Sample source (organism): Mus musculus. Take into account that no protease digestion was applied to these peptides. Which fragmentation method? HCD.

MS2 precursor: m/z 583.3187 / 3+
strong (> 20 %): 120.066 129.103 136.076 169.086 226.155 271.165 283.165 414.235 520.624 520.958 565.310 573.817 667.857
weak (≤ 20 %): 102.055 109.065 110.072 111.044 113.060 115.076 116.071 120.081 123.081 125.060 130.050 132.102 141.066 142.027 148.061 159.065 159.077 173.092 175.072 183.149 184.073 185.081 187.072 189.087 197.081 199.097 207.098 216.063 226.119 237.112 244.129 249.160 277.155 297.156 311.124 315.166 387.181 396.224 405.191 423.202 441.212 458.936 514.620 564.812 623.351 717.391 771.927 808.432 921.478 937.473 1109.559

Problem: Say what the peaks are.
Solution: 120.07 -> y1 +T, 207.10 -> y2 +S, 808.43 -> y7, 937.47 -> y8 +E, 1109.56 -> y10 +TA, 667.86 -> y12^2 +PK, 717.39 -> y13^2 +V, 187.07 -> b2 +AD, 315.17 -> b3 +K, 414.24 -> b4 +V, 102.06 -> y1-H2O, 189.09 -> y2-H2O, 297.16 -> b3-H2O, 396.22 -> b4-H2O, 159.08 -> a2, 120.08 -> F immonium

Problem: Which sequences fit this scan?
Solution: ADKVPKTAENFRALST
Match confidence: almost certain, 99%

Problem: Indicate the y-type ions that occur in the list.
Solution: y1, y2, y7, y8, y10, y12 and y13.